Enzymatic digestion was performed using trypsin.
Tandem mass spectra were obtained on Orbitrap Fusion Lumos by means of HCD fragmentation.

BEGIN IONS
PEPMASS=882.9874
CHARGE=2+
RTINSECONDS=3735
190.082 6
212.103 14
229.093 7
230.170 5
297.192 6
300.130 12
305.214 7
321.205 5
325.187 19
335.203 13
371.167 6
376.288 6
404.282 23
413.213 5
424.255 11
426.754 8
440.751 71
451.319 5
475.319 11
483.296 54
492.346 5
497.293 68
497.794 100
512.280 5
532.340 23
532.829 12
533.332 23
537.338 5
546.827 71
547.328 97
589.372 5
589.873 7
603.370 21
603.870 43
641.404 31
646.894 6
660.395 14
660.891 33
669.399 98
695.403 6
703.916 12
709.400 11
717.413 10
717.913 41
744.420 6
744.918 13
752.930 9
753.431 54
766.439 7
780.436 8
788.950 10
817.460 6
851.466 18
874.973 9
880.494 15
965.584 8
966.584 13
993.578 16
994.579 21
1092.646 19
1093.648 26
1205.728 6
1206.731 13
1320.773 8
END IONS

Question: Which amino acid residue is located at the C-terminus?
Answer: Asparagine (N)

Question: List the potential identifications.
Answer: (tmtpro)-VAGHPNIVINNAAGN
Assignment confidence: confident

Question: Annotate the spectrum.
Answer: 190.082: y2 | 404.282: b1 | 475.319: b2 | 532.340: b3 | 669.399: b4 | 880.494: b6 | 993.578: b7 | 497.293: b7++ | 1092.646: b8 | 546.827: b8++ | 1205.728: b9 | 603.370: b9++ | 660.395: b10++ | 717.413: b11++ | 752.930: b12++ | 744.420: b12-NH3++ | 376.288: a1 | 641.404: a4 | 965.584: a7 | 300.130: internal-NNA | 325.187: internal-PNI | 371.167: internal-NNAA | 413.213: internal-INNA | 424.255: internal-PNIV | 537.338: internal-PNIVI | 305.214: intact tag

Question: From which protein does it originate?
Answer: 2,4-dienoyl-CoA reductase [(3E)-enoyl-CoA-producing], mitochondrial (DECR1, Q16698), residues 134 to 148.